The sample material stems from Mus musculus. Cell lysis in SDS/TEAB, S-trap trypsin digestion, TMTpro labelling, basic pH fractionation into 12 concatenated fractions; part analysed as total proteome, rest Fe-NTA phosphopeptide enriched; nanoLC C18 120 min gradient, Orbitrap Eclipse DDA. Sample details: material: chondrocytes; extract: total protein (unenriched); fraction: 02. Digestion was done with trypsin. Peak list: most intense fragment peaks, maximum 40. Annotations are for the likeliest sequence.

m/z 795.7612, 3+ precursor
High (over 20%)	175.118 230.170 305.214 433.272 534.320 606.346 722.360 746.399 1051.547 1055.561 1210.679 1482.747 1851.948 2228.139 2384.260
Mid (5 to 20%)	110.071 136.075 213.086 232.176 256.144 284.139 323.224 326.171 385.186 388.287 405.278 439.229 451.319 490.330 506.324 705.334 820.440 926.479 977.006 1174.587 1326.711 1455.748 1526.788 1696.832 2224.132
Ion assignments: 175.118 y1+, 439.229 y3+, 722.360 y5+, 606.346 y7++, 1326.711 y8+, 1455.748 y9+, 1526.788 y10+, 820.440 y11++, 1851.948 y13+, 926.479 y13++, 977.006 y14++, 433.272 b1+, 534.320 b2+, 746.399 b4+, 1174.587 b8+, 705.334 y5-NH3+, 405.278 a1+, 506.324 a2+, 213.086 int PD, 256.144 int PW-CO, 284.139 int PW, 326.171 int PDL, 385.186 int PWT, 490.330 int GK[TMTpro], 136.075 imm(Y), 305.214 intact tag
Leading candidate: [TMTpro]-QTPDLAEN[Deamidated]GK[TMTpro]PWTYR (99%)
Chemical formula: C95[13C]14H167N23[15N]4O32
Mass error: -0.2 ppm
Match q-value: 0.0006
Taxon: Mus musculus
Order taken from the database: P3-D4, G9-K10, P11-W12, T13-Y14